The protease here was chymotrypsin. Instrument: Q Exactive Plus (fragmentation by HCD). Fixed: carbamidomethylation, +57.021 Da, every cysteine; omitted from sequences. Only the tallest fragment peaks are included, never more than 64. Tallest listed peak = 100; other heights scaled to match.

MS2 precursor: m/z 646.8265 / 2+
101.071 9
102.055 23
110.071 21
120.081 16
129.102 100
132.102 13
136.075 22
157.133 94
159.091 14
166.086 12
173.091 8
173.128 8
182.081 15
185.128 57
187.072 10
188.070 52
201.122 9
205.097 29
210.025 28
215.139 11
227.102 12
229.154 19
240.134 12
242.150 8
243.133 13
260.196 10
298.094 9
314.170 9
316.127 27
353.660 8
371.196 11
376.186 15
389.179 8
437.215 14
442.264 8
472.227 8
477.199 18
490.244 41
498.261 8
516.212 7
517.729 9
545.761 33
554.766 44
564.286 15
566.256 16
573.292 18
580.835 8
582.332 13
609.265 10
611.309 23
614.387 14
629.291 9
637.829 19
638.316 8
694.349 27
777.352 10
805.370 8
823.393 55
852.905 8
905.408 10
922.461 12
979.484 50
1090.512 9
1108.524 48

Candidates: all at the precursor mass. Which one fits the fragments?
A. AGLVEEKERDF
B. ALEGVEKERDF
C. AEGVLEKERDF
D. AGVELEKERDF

B, i.e. ALEGVEKERDF. Ion matches (b and y): 8 for A, 15 for B, 7 for C and 7 for D.

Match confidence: 99%
Peak annotations: imm. E (102.055), imm. F (120.081), a2 (157.133), y1 (166.086), b2 (185.128), internal-EG (187.072), internal-LE-CO (215.139), internal-LE (243.133), b3 (314.170), b4 (371.196), y3 (437.215), y8 2+ (490.244), b9-NH3 2+ (498.261), y9-H2O 2+ (545.761), y9 2+ (554.766), b10 2+ (564.286), y4 (566.256), y10 2+ (611.309), precursor-NH3 2+ (638.316), y5 (694.349), y6 (823.393), y7 (922.461), y8 (979.484), y9-H2O (1090.512), y9 (1108.524)